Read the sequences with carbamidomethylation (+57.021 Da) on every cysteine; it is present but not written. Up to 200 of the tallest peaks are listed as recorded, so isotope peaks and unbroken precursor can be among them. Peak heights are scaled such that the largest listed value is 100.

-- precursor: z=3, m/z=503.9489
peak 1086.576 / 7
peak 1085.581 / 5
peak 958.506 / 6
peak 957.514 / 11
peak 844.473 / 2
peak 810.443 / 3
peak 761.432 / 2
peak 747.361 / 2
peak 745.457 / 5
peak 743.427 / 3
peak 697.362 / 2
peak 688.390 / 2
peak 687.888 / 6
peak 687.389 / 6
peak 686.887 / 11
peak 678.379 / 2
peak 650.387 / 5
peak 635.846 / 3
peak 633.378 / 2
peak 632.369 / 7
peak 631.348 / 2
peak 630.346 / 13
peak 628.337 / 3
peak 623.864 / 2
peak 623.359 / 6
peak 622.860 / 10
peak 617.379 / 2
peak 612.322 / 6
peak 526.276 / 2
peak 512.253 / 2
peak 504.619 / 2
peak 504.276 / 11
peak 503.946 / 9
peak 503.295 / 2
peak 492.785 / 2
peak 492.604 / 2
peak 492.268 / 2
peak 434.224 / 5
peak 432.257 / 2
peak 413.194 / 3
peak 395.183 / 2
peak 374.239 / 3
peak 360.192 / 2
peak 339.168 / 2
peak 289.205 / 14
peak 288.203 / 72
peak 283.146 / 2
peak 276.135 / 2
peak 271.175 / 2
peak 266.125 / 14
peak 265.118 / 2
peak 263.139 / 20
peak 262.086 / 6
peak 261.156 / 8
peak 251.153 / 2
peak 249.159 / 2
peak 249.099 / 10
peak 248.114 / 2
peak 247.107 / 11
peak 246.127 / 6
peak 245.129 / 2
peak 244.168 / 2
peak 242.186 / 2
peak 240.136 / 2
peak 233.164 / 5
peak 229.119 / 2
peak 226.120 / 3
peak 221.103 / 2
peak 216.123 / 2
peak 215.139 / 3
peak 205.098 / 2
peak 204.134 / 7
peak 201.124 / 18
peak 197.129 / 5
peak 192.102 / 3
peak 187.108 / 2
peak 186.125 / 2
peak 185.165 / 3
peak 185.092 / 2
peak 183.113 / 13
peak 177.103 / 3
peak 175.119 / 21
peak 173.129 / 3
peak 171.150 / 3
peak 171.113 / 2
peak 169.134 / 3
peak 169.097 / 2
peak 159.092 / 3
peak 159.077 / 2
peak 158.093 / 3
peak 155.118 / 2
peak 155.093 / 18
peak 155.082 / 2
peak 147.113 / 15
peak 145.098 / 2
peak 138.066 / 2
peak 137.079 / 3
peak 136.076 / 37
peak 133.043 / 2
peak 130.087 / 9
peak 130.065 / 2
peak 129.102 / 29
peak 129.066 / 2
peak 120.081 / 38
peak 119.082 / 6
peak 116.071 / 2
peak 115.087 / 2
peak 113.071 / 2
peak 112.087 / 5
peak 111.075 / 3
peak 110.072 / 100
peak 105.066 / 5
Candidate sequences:
* HQFILSRPQDLR | 99%
Formula: C67H108N22O18
Calculated mass: 1508.8212 Da
Error: +2.4 ppm
Explained intensity: 50%
Backbone bonds with an ion: 7 of 11
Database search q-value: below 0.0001
Organism: Mus musculus
Neutral mass: 1508.825 Da
Marked peaks:
110.072	immonium H
111.075	immonium H isotope
112.087	immonium R-NH3
120.081	immonium F
158.093	y1-NH3
173.129	internal-LS-CO
175.119	y1
183.113	internal-LS-H2O
201.124	internal-LS
226.120	internal-PQ
229.119	internal-DL
248.114	b2-H2O
249.099	b2-NH3
266.125	b2
271.175	y2-NH3
276.135	internal-QF
288.203	y2
289.205	y2 isotope
395.183	b3-H2O
413.194	b3
492.785	y8^2+
503.946	parent^3+
526.276	b4
622.860	y10^2+
623.359	y10^2+ isotope
623.864	y10^2+ 2nd isotope
628.337	y5
678.379	y11-NH3^2+
686.887	y11^2+
687.389	y11^2+ isotope
687.888	y11^2+ 2nd isotope
688.390	y11^2+ 3rd isotope

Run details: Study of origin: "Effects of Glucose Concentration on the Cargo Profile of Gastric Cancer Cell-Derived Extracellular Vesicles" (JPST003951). The material is from Mus musculus. Conditions of this sample: strain: GAN-KP gastric cancer cells; material: extracellular vesicles from conditioned medium. Protease for the digest: trypsin. The mass spectrometer was Q Exactive.